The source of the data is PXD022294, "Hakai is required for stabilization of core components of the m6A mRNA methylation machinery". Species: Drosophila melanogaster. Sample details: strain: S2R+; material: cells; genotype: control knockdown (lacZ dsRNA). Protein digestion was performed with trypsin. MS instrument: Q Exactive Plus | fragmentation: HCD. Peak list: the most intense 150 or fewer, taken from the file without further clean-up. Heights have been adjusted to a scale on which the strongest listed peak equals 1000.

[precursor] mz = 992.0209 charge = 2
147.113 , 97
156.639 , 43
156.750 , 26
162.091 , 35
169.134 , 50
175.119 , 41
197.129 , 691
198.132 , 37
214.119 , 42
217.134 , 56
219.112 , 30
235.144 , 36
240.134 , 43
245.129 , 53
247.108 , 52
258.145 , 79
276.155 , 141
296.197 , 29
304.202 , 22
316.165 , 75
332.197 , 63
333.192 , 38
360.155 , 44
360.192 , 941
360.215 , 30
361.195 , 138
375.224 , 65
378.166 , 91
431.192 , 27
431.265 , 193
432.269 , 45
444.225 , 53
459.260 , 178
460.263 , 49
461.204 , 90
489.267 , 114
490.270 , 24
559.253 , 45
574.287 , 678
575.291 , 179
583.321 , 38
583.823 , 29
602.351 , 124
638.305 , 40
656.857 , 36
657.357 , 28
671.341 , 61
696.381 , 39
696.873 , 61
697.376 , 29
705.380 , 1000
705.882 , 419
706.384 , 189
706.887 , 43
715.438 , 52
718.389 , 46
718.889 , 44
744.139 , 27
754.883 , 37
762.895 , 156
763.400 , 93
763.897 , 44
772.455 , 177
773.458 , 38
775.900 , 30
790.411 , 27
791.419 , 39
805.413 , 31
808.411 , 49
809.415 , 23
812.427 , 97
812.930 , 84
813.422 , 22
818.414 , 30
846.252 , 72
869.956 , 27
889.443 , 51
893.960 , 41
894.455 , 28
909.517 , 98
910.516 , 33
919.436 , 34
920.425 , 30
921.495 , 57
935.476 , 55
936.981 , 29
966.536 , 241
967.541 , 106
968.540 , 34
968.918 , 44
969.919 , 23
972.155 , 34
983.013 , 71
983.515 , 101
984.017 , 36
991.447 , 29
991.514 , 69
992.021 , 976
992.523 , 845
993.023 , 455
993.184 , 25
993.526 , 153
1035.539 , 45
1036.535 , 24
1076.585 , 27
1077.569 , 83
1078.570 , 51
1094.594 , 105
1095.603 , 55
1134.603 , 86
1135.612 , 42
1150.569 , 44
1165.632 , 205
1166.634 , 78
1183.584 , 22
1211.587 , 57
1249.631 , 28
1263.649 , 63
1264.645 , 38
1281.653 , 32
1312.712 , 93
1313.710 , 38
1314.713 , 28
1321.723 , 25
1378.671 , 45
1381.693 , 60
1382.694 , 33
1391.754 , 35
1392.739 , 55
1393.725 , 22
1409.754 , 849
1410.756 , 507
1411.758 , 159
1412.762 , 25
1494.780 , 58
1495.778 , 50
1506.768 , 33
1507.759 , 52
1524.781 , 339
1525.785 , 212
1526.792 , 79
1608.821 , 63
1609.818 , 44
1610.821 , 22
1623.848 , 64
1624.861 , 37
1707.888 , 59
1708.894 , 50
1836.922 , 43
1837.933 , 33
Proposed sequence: [Delta:H(2)C(2)]-LGYVDPFAQGHGLLNVEK - probable
Modifications: an acetaldehyde adduct on the N-terminus; Mass error: +0.5 ppm; Share of listed intensity explained: 88%; Protein match: Tripeptidyl-peptidase 2 (TppII, Q9V6K1); Order taken from the database: L1-G2
Marked peaks: 147.11 y1, 169.13 a2, 197.13 b2, 198.13 b2 M+1, 214.12 int NV, 217.13 int PF-CO, 219.11 int FA, 245.13 int PF, 258.15 y2-H2O, 276.16 y2, 316.17 int PFA, 332.20 a3, 360.16 int DPF, 360.19 b3, 361.20 b3 M+1, 375.22 y3, 378.17 int YVD, 431.19 int DPFA, 431.27 a4, 432.27 a4 M+1, 444.23 int PFAQ, 459.26 b4, 460.26 b4 M+1, 489.27 y4, 490.27 y4 M+1, 574.29 b5, 575.29 b5 M+1, 583.32 y11^2, 583.82 y11^2 M+1, 602.35 y5, 638.31 int PFAQGH, 656.86 y12^2, 657.36 y12^2 M+1, 671.34 b6, 696.38 y13-H2O^2, 696.87 y13-NH3^2, 697.38 y13-NH3^2 M+1, 705.38 y13^2, 705.88 y13^2 M+1, 706.38 y13^2 M+2, 706.89 y13^2 M+3, 715.44 y6, 762.90 y14^2, 763.40 y14^2 M+1, 763.90 y14^2 M+2, 772.46 y7, 773.46 y7 M+1, 790.41 a7, 812.43 y15^2, 812.93 y15^2 M+1, 818.41 b7, 889.44 b8, 893.96 y16^2, 894.46 y16^2 M+1, 909.52 y8, 910.52 y8 M+1, 966.54 y9, 967.54 y9 M+1, 968.54 y9 M+2, 983.01 precursor-H2O^2, 983.52 precursor-NH3^2, 984.02 precursor-NH3^2 M+1, 992.02 precursor^2, 992.52 precursor^2 M+1, 993.02 precursor^2 M+2, 993.53 precursor^2 M+3, 1076.59 y10-H2O, 1077.57 y10-NH3, 1078.57 y10-NH3 M+1, 1094.59 y10, 1095.60 y10 M+1, 1165.63 y11, 1166.63 y11 M+1, 1183.58 a11, 1211.59 b11, 1312.71 y12, 1313.71 y12 M+1, 1314.71 y12 M+2, 1381.69 b13, 1382.69 b13 M+1, 1391.75 y13-H2O, 1392.74 y13-NH3, 1409.75 y13, 1410.76 y13 M+1, 1411.76 y13 M+2, 1412.76 y13 M+3, 1494.78 b14, 1495.78 b14 M+1, 1506.77 y14-H2O, 1507.76 y14-NH3, 1524.78 y14, 1525.79 y14 M+1, 1526.79 y14 M+2, 1608.82 b15, 1609.82 b15 M+1, 1610.82 b15 M+2, 1623.85 y15, 1624.86 y15 M+1, 1707.89 b16, 1708.89 b16 M+1, 1836.92 b17, 1837.93 b17 M+1